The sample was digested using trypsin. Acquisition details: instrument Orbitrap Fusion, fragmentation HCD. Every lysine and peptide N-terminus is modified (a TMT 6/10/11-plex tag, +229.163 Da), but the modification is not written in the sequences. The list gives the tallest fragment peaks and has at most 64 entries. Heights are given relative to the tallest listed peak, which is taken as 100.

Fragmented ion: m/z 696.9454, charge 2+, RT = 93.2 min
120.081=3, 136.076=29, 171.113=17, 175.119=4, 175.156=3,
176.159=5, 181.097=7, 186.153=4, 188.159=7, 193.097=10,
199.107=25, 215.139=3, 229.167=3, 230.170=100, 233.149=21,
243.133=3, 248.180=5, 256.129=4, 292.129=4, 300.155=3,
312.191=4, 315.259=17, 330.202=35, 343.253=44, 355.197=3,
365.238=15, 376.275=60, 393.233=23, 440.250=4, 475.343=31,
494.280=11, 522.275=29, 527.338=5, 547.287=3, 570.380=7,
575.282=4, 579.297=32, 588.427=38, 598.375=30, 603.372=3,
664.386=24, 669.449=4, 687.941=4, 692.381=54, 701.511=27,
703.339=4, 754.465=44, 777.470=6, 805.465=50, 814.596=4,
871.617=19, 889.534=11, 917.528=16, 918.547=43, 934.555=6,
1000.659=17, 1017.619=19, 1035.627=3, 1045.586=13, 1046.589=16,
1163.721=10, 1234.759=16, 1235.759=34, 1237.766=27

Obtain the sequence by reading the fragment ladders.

The 2+ precursor at m/z 696.9454 corresponds to a neutral mass of 1391.876 Da.

Here is the y series, read from the C-terminus and starting from water plus a proton (19.018):
y1 376.275: +357.257 = K(+229.16)
y2 475.343: +99.068 = V
y3 588.427: +113.084 = L/I
y4 701.511: +113.084 = L/I
y5 814.596: +113.085 = L/I
y6 871.617: +57.021 = G
y7 1000.659: +129.042 = E
Beyond the last y ion, up to the whole peptide (MH+): 392.22 = Y with the terminal +229.16

Starting from a proton (1.007), the b series reads from the N-terminus:
b1 393.233: +392.226 = Y with the terminal +229.16
b2 522.275: +129.042 = E
b3 579.297: +57.022 = G
b4 692.381: +113.084 = L/I
b5 805.465: +113.084 = L/I
b6 918.547: +113.082 = L/I
b7 1017.619: +99.072 = V
Remaining mass between the last b ion and MH+ - H2O: 357.25 = K(+229.16)

We match the spectrum to YEGIILVK, calculated mass 1391.879 Da. The steps do not tell L from I, so the letters chosen there are not shown by the ladders.

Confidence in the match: 99%
Assigned peaks: [(136.08, "Y immonium"), (171.11, "GI internal"), (230.17, "whole tag"), (300.16, "EGI internal"), (365.24, "a(1)"), (376.28, "y(1)"), (393.23, "b(1)"), (475.34, "y(2)"), (494.28, "a(2)"), (522.28, "b(2)"), (579.30, "b(3)"), (588.43, "y(3)"), (664.39, "a(4)"), (687.94, "p-H2O++"), (692.38, "b(4)"), (701.51, "y(4)"), (777.47, "a(5)"), (805.47, "b(5)"), (814.60, "y(5)"), (871.62, "y(6)"), (918.55, "b(6)"), (1000.66, "y(7)"), (1017.62, "b(7)")]